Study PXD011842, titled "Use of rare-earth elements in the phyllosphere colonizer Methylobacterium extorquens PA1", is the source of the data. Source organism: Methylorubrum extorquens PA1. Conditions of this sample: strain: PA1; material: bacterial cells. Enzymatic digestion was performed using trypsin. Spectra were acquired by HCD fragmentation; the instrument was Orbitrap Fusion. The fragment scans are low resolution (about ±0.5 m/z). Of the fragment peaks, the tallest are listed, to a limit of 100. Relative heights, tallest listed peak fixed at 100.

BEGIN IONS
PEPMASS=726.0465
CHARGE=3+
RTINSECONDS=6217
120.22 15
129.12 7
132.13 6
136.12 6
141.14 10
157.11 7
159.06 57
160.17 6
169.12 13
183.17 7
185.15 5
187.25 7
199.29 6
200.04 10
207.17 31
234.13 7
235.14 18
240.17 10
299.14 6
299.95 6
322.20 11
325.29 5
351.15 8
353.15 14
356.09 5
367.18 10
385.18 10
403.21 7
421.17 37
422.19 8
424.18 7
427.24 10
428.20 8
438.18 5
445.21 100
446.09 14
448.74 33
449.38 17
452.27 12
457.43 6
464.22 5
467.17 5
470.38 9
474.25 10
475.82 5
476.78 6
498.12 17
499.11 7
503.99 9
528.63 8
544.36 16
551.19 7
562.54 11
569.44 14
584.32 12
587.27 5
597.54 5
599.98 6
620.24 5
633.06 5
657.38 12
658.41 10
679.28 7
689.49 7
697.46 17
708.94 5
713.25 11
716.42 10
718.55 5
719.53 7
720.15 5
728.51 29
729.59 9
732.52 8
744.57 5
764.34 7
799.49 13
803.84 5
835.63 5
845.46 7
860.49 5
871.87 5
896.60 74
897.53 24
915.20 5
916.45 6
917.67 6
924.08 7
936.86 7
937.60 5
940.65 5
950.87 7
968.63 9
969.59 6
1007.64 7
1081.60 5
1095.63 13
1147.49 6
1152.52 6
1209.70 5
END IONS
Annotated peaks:
mz,ion
234.13,y2
445.21,y4
544.36,y5
657.38,y6
728.51,y7
799.49,y8
896.60,y9
448.74,y9²⁺
1095.63,y11
235.14,b2
421.17,b3
584.32,b4
1081.60,b8
1152.52,b9
129.12,y1-H2O
427.24,y4-H2O
503.99,y10-H2O²⁺
403.21,b3-H2O
764.34,b6-H2O
207.17,a2
120.22,Imm-F
136.12,Imm-Y
159.06,Imm-W
422.19,b3 iso1
446.09,y4 iso1
729.59,y7 iso1
897.53,y9 iso1
Proposed peptide: SFWYPTWLAQPAALVPNSK
Confidence in the match: 99%
Competing matches: none in contention
Mods: none
Elemental formula: C106H150N24O26
Explained intensity: 51%
Protein match: Hopanoid biosynthesis associated radical SAM protein HpnJ (hpnJ, A0A1S1P5S0)
Position in protein: 30-48
Precursor neutral mass: 2175.118 Da